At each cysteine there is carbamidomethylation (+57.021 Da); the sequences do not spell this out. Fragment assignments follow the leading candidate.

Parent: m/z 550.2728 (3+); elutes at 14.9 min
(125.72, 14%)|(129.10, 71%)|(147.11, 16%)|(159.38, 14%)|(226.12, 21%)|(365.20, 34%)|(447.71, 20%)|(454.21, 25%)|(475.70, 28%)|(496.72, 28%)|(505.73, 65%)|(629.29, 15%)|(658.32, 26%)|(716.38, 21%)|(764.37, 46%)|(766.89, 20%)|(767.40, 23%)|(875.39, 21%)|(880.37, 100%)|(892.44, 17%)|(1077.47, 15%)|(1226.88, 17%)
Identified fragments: y1-H2O (129.10); y1 (147.11); b6 (658.32); y6 (764.37); y13++ (767.40); y7-NH3 (875.39); y7 (892.44)
Call: DGKKNDVQNNQFNK (90%)
Modifications: none; Chemical formula: C68H109N23O25; Explained intensity: 33%; Backbone bonds with an ion: 5 of 13; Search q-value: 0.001; Species: Bacillus atrophaeus

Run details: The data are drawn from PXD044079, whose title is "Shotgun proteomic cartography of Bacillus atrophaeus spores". The origin of the sample is Bacillus atrophaeus ATCC 9372. Sample conditions: strain: ATCC 9372; material: spores; extract: SDS-PAGE single band, trypsin digest. Digestion: trypsin. For these measurements the instrument was Q Exactive HF.